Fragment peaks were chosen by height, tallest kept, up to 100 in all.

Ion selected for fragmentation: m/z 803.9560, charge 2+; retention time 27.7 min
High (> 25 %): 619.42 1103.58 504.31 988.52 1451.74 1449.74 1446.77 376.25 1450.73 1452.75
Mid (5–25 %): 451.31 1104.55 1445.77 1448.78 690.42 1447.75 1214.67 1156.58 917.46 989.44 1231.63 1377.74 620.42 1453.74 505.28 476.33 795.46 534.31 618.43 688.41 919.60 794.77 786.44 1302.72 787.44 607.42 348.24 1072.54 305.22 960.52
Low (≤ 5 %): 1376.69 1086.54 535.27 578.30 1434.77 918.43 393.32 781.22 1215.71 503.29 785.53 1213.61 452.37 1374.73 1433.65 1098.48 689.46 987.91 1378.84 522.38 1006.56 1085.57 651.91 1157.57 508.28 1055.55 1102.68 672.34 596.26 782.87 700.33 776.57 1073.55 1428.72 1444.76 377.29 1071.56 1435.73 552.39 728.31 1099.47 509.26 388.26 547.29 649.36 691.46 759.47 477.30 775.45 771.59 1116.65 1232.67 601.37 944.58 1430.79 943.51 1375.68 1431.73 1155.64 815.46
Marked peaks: y1 +K[TMTpro] (451.31), y2 +A (522.38), y3 +P (619.42), y4 +A (690.42), y6 +DN (919.60), y7 +S (1006.56), y8 +P (1103.58), y8^2 (552.39), y9 +Q (1231.63), b1 +[TMTpro]-A (376.25), b2 +Q (504.31), b4 +PS (688.41), b6 +DN (917.46), b7 +A (988.52), b9 +PA (1156.58), y4-H2O (672.34), y8-NH3 (1086.54), y9-H2O (1213.61), y9-NH3 (1214.67), a1 (348.24), a2 (476.33), a7 (960.52), b1 iso1 (377.29), y1 iso1 (452.37), y3 iso1 (620.42), b4 iso1 (689.46), y4 iso1 (691.46), b6 iso1 (918.43), b7 iso1 (989.44), y8 iso1 (1104.55), b9 iso1 (1157.57), y9-NH3 iso1 (1215.71), y9 iso1 (1232.67)
Proposed peptide: [TMTpro]-AQPSDNAPAK[TMTpro]
Estimated confidence: 99%
Close rivals: none in contention
Modified residues: a TMTpro tag on the N-terminus and a TMTpro tag on K10
Molecular formula: C57[13C]14H117N15[15N]4O22
Monoisotopic mass: 1605.8972 Da
Error: +0.2 ppm
Organism: Homo sapiens
Measured neutral mass: 1605.897 Da

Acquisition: organism=Homo sapiens. Sample details: material: retina (macular punch inferior to fovea); mixed in multiplex: post-mortem interval 12 h and 18 h, 7 donors; fraction: high pH fraction 21% acetonitrile. Protease for the digest: trypsin. For these measurements the instrument was Orbitrap Eclipse and fragmentation was done by CID. Fragment masses are of low resolution, good to about 0.5 m/z.